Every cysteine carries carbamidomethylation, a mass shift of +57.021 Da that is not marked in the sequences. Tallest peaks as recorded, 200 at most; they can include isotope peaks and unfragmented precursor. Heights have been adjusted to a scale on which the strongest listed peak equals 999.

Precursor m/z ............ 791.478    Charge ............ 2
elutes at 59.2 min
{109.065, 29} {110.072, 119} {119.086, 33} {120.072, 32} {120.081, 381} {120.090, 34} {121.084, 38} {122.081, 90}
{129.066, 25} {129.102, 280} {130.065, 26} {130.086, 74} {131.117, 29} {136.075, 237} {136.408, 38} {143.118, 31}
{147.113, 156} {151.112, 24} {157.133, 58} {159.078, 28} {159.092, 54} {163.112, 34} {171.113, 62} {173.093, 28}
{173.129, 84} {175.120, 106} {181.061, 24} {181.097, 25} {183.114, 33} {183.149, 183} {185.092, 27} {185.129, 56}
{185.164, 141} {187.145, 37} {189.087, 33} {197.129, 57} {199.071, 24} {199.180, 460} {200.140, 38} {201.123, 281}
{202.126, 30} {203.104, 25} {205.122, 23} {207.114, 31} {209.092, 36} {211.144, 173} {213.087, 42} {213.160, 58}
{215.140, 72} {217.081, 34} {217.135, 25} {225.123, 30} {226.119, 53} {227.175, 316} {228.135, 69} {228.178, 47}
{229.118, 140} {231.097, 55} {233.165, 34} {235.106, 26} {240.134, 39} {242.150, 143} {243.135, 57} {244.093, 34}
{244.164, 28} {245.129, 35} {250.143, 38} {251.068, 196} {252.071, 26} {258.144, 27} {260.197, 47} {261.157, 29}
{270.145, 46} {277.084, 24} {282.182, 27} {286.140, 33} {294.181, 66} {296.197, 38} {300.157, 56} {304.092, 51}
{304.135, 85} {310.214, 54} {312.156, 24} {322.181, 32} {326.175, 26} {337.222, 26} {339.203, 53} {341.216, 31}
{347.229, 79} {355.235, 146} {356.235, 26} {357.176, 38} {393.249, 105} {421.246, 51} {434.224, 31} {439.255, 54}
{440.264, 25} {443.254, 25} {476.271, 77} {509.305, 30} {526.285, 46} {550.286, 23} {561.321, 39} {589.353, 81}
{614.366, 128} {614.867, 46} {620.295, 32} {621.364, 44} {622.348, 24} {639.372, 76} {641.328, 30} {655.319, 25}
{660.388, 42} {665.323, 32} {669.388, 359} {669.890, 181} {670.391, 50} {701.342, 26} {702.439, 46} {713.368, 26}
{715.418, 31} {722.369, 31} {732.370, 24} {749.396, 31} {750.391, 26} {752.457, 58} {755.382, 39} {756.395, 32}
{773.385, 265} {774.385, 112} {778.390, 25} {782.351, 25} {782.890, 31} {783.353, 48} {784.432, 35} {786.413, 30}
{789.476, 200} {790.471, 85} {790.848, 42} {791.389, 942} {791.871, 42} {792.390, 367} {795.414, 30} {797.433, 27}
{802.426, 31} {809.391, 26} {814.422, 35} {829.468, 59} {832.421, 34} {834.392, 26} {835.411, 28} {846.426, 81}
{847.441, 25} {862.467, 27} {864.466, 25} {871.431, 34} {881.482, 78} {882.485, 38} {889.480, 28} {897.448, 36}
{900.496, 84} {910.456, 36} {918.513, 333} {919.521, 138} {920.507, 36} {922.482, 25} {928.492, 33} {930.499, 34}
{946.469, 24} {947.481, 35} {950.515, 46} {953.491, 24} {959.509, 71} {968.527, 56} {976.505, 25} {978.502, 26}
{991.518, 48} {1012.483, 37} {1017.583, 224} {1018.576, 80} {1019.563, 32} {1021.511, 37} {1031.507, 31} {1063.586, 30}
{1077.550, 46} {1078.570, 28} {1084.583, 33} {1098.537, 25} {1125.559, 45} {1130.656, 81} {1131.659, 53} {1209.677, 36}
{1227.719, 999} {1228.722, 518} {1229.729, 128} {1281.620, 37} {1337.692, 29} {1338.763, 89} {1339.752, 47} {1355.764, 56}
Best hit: LLQPLVESLLESLK
Estimated probability: 0.99
Modifications: none
Calculated mass: 1580.9389 Da
Explained intensity: 46%
Backbone bonds with an ion: 12 of 13
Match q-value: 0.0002
Peak assignments: 129.10: y1-H2O | 130.09: y1-NH3 | 147.11: y1 | 173.13: int(SL-CO) | 183.11: int(SL-H2O) | 183.15: int(PL-CO) | 185.16: int(LV-CO) | 189.09: int(ES-CO) | 199.07: int(ES-H2O) | 199.18: a2 | 201.12: int(SL) | 202.13: int(SL)+i | 211.14: int(PL) | 213.16: int(LV) | 215.14: int(LE-CO) | 217.08: int(ES) | 225.12: int(LE-H2O) | 226.12: int(QP) | 227.18: b2 | 228.18: b2+i | 242.15: int(LQ) | 243.14: int(LE) | 260.20: y2 | 310.21: int(PLV) | 337.22: b3-H2O | 339.20: int(LQP) | 347.23: y3 | 355.24: b3 | 356.24: b3+i | 439.26: int(PLVE) | 476.27: y4 | 526.29: int(PLVES) | 589.35: y5 | 614.37: y11(2+) | 614.87: y11(2+)+i | 639.37: int(PLVESL) | 669.39: y12-H2O(2+) | 669.89: y12-H2O(2+)+i | 670.39: y12-H2O(2+)+2i | 702.44: y6 | 789.48: y7 | 900.50: y8-H2O | 918.51: y8 | 919.52: y8+i | 1017.58: y9 | 1130.66: y10 | 1131.66: y10+i | 1227.72: y11 | 1228.72: y11+i | 1229.73: y11+2i
Probable co-eluting peptide: DLATAYDIYM[+15.9949]ELIGNLQEGTK (3+), giving 229.12: b2 | 300.16: b3 | 434.22: y4 | 846.43: y8 | 959.51: y9

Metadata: The specimen is from Pocillopora acuta. Protein cleavage by trypsin. Recorded with HCD fragmentation (instrument: Q Exactive HF).